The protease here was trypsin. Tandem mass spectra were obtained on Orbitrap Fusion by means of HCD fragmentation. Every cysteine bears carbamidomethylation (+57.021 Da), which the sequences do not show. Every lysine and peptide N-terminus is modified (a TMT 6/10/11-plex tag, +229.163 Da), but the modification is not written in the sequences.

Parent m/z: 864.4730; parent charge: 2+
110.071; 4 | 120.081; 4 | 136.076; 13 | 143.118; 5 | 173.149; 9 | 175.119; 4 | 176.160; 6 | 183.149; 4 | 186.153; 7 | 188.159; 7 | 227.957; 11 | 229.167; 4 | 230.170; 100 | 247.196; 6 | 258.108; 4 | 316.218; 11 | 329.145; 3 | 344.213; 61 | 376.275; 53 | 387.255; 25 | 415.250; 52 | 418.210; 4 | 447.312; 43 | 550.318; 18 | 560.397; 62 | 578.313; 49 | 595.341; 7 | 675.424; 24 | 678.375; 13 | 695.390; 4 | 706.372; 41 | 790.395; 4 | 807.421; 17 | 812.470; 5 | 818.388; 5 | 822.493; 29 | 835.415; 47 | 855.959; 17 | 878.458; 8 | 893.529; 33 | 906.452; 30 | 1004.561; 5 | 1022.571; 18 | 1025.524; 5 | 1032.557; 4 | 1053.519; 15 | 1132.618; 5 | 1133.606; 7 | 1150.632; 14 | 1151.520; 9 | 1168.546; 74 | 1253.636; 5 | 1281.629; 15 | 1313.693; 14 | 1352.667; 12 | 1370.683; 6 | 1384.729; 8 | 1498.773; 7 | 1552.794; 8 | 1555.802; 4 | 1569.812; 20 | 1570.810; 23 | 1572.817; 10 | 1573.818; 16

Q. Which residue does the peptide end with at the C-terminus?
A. Lysine [K].

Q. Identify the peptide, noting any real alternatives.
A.
1. NAYQEAFDIAK | 0.99

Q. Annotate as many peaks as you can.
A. 120.081 immonium F, 136.076 immonium Y, 230.170 cleaved tag, 258.108 internal QE, 316.218 a1+, 329.145 internal QEA, 344.213 b1+, 376.275 y1+, 387.255 a2+, 415.250 b2+, 447.312 y2+, 550.318 a3+, 560.397 y3+, 578.313 b3+, 675.424 y4+, 678.375 a4+, 706.372 b4+, 807.421 a5+, 818.388 b5-NH3+, 822.493 y5+, 835.415 b5+, 855.959 p-NH3++, 878.458 a6+, 893.529 y6+, 906.452 b6+, 1004.561 y7-H2O+, 1022.571 y7+, 1025.524 a7+, 1053.519 b7+, 1132.618 y8-H2O+, 1133.606 y8-NH3+, 1150.632 y8+, 1151.520 b8-NH3+, 1168.546 b8+, 1253.636 a9+, 1281.629 b9+, 1313.693 y9+, 1352.667 b10+, 1384.729 y10+

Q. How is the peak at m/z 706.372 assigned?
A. It is b4+ at m/z 706.372: the first 4 residues (NAYQ), charge 1+.

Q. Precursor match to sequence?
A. Theory gives m/z 864.4721; the error is then +1.1 ppm.

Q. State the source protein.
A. Isoform VI' of 14-3-3 protein zeta (14-3-3zeta, P29310-2), residues 150 to 160.